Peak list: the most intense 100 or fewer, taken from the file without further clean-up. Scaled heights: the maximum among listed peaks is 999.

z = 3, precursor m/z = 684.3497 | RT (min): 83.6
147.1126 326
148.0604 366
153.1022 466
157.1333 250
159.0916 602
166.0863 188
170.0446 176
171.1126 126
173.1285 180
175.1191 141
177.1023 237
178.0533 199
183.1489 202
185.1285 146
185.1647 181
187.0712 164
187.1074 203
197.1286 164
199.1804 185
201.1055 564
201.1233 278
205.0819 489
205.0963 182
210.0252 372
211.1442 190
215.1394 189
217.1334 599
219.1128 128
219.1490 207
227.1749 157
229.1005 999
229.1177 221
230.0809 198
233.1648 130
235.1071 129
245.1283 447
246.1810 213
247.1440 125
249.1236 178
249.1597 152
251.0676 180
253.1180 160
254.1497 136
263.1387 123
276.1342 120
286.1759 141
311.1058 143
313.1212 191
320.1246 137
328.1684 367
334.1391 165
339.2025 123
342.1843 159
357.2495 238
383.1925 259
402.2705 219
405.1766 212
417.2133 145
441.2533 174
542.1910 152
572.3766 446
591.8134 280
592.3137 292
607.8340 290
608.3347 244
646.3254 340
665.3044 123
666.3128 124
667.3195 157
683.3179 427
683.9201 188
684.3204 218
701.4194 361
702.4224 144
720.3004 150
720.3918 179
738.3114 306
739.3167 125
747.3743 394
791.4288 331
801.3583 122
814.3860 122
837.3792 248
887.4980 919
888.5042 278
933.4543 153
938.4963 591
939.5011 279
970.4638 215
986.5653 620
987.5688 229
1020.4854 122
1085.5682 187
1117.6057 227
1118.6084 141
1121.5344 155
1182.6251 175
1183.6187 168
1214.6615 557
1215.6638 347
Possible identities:
1. YM(+15.99)SSGPVVPMVWEGLGVVK 99%
Mods: oxidation on M2
Elemental formula: C94H147N21O26S2
Precursor error: +0.3 ppm
Bond coverage: 13 of 18
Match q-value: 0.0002
Order not shown by the fragments: Y1-M2, S3-G5, P6-V7, G14-L15
Assignments: y(8) at 887.50; y(9) at 986.57; W immonium at 159.09; y(11) at 1214.66; y(6) at 572.38; internal VPM at 328.17; y(7) at 701.42; y(11) iso1 at 1215.66; y(1) at 147.11; b(7) at 738.31; y(11) 2+ at 607.83; y(8) iso1 at 888.50; b(8) at 837.38; y(11) 2+ iso1 at 608.33; y(9) iso1 at 987.57; y(10) at 1117.61; y(4) at 402.27; y(2) at 246.18; y(3) 2+ at 173.13; b(3)-CH4SO at 334.14; b(5) at 542.19; b(7)-H2O at 720.30; y(7) iso1 at 702.42; b(2) at 311.11; y(10) iso1 at 1118.61; internal GPV at 254.15; b(7) iso1 at 739.32

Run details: Species: Porites lobata. The sample: material: coral fragment; extract: host S9 post-mitochondrial protein fraction, tryptic digest. Proteolytic enzyme: trypsin. The fragmentation method was HCD, and the measurements were made on Q Exactive.